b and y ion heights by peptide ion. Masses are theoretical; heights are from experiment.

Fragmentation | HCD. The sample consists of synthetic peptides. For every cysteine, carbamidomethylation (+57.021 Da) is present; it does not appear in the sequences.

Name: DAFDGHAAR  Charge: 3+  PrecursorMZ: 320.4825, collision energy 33
317.193[999] (y3)
175.119[550] (y1)
511.274[511] (y5)
227.630[482] (y4^2)
626.300[416] (y6)
313.654[312] (y6^2)
256.140[274] (y5^2)
246.156[258] (y2)
454.252[177] (y4)
187.071[70] (b2)
387.188[23] (y7^2)

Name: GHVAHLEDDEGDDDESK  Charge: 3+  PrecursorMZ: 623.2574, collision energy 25
837.342[999] (y15^2)
552.241[938] (b10^2)
765.290[882] (y7)
487.720[871] (b9^2)
372.693[822] (b7^2)
195.088[771] (b2)
502.252[496] (b5)
430.206[453] (b8^2)
1124.386[420] (y10)
787.808[377] (y14^2)
234.145[365] (y2)
308.172[340] (b6^2)
753.292[285] (b14^2)
894.332[281] (y8)
294.156[239] (b3)
593.241[232] (y5)
817.814[226] (b15^2)
638.265[225] (b12^2)
1009.359[213] (y9)
1253.429[198] (y11)
708.268[166] (y6)
580.752[164] (b11^2)
478.214[147] (y4)
251.630[141] (b5^2)
752.290[140] (y13^2)
363.187[124] (y3)
683.760[121] (y12^2)
695.779[119] (b13^2)
615.336[116] (b6)
974.433[105] (b9)
744.379[78] (b7)
147.113[77] (y1)
861.330[68] (b16^2)
365.193[61] (b4)
859.406[60] (b8)
1366.513[55] (y12)
505.183[41] (y9^2)
627.218[38] (y11^2)
1103.475[36] (b10)
562.697[21] (y10^2)
447.670[15] (y8^2)
354.638[13] (y6^2)
383.148[13] (y7^2)

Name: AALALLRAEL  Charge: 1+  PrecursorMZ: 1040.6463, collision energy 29
909.552[999] (b9)
709.472[789] (b7)
440.287[718] (b5)
327.203[619] (b4)
553.371[328] (b6)
256.166[202] (b3)
780.509[175] (b8)
488.283[151] (y4)
785.488[81] (y7)
601.367[71] (y5)
714.451[62] (y6)
898.572[62] (y8)

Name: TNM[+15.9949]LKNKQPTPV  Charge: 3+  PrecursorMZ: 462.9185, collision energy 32
215.139[999] (y2)
216.098[120] (b2)
363.133[83] (b3)
487.758[58] (b8^2)
536.284[45] (b9^2)
586.808[34] (b10^2)
846.450[27] (b7)
476.217[25] (b4)
974.509[24] (b8)
456.269[21] (y8^2)
413.239[19] (y4)
718.355[19] (b6)
643.350[19] (y11^2)
423.729[17] (b7^2)
316.187[17] (y3)
586.329[14] (y10^2)
911.531[14] (y8)
118.086[13] (y1)
783.436[13] (y7)
1071.562[12] (b9)
669.393[11] (y6)

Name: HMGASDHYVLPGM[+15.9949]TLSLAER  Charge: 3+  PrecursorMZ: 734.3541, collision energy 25
499.711[999] (b9^2)
1090.556[860] (y10)
556.253[821] (b10^2)
545.782[743] (y10^2)
450.177[511] (b8^2)
1111.499[296] (b10)
602.324[224] (y11^2)
368.645[177] (b7^2)
1203.640[168] (y11)
998.415[132] (b9)
966.978[128] (y18^2)
736.283[114] (b7)
269.107[110] (b2)
575.315[81] (y5)
993.503[72] (y9)
1032.498[71] (y19^2)
1302.709[65] (y12)
789.446[57] (y7)
599.224[41] (b6)
899.346[39] (b8)
688.399[22] (y6)
604.779[20] (b11^2)
757.332[19] (b14^2)
706.808[18] (b13^2)
633.290[16] (b12^2)
175.119[15] (y1)
936.482[14] (y8)